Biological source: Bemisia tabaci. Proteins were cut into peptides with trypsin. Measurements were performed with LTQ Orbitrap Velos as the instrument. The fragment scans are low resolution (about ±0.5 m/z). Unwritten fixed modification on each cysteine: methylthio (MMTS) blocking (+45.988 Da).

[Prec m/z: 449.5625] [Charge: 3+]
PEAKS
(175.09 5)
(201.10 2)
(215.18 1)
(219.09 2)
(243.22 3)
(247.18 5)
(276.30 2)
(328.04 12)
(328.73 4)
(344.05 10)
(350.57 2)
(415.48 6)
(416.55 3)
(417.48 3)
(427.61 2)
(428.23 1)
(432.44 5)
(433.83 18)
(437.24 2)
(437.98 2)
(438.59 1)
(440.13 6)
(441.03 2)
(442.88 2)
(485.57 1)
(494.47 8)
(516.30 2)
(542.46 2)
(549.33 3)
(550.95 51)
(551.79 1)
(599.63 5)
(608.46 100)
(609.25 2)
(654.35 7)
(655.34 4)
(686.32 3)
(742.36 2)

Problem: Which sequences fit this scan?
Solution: MDLNNDKVIER (99%)

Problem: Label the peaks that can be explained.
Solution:
175.09: y1
247.18: b2
494.47: y8^2+
516.30: y4
550.95: y9^2+
608.46: y10^2+
686.32: b6-NH3

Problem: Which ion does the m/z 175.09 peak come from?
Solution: The ion y1 gives the peak at m/z 175.09; it corresponds to the last residue (R), charge 1+.

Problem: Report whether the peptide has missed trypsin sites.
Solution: The missed-cleavage count is 1, with no cut after K7.